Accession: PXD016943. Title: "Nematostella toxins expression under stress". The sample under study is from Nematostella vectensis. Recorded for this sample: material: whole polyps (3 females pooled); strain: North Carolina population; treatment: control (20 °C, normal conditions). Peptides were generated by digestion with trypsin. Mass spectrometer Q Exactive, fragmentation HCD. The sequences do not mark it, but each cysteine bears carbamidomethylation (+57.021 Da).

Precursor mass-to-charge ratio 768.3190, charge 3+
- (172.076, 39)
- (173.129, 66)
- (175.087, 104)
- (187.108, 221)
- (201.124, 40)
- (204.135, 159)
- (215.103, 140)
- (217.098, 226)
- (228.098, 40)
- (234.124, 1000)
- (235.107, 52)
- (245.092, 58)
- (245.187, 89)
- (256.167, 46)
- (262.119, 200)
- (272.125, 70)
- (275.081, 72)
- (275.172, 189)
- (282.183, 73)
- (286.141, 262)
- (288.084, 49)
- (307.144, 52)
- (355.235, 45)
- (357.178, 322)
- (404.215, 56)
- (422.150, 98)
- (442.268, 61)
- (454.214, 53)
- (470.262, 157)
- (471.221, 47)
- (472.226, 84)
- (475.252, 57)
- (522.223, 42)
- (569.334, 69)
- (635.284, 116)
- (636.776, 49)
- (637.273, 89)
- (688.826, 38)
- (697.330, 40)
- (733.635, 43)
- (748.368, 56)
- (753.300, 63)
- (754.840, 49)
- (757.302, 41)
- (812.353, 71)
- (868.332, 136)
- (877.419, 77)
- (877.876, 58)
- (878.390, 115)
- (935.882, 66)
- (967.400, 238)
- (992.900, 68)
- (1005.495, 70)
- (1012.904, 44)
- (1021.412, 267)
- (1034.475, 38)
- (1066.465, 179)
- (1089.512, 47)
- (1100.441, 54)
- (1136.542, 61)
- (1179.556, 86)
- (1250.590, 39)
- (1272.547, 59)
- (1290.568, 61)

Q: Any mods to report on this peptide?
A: No, none to report.

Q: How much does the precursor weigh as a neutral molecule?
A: 2301.935 Da. Working: subtract the proton mass 1.00728 from the m/z, then multiply by 3.

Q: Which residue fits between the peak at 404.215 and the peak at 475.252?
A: Gap of 71.037 observed, consistent with residue mass 71.037 for alanine (A).

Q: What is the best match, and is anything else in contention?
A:
#1 NFGDDMDDEQMKEICAEAGK - confident

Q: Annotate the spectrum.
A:
- y2, 204.135
- y3, 275.172
- y4, 404.215
- y5, 475.252
- y6, 635.284
- y7, 748.368
- y8, 877.419
- y9, 1005.495
- y10, 1136.542
- y12^2, 697.330
- y13^2, 754.840
- y14^2, 812.353
- y15^2, 877.876
- y17^2, 992.900
- y18^2, 1021.412
- b2, 262.119
- y2-17, 187.108
- y18-17^2, 1012.904
- b2-17, 245.092
- a2, 234.124
- AEA internal, 272.125
- GDD internal, 288.084